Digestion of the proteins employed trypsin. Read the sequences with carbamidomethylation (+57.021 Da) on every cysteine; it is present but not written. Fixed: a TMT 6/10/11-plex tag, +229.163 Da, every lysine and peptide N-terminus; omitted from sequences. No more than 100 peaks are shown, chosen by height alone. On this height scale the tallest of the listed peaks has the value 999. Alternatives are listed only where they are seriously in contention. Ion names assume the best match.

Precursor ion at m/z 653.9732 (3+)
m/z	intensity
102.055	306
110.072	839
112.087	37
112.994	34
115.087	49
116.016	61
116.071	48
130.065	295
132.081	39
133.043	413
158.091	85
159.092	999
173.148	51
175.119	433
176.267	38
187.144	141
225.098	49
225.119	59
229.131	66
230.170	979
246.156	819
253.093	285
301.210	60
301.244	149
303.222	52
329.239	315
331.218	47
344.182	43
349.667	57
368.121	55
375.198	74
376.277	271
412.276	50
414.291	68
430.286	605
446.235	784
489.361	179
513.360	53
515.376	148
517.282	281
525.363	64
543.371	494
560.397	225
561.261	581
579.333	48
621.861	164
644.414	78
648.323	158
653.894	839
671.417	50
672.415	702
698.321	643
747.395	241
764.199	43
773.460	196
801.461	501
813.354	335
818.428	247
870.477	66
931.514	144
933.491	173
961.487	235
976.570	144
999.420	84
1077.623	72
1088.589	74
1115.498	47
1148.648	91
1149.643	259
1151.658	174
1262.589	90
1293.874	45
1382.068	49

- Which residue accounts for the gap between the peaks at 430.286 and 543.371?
  Gap: 113.085 | Match: leucine or isoleucine (L/I) | Residue mass: 113.084

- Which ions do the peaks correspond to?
  102.055: Imm-E | 110.072: Imm-H | 112.087: Imm-R-NH3 | 133.043: Imm-C(cam) | 158.091: y1-NH3 | 159.092: Imm-W | 175.119: y1 | 225.098: int DH-CO | 229.131: y2-NH3 | 230.170: cleaved tag | 246.156: y2 | 253.093: int DH | 301.244: a1 | 329.239: b1 | 344.182: int TIE | 349.667: y6++ | 368.121: int DHD | 375.198: y3 | 412.276: b2-H2O | 430.286: b2 | 446.235: y4 | 515.376: a3 | 525.363: b3-H2O | 543.371: b3 | 561.261: y5 | 644.414: a4 | 672.415: b4 | 698.321: y6 | 773.460: a5 | 801.461: b5 | 813.354: y7 | 933.491: a6 | 961.487: b6 | 999.420: y8 | 1262.589: b8

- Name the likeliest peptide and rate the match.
  VTIEECWDHDAEAR (prob. 0.99)

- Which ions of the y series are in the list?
  y1, y2, y3, y4, y5, y6, y7 and y8.

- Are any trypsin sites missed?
  The peptide contains none.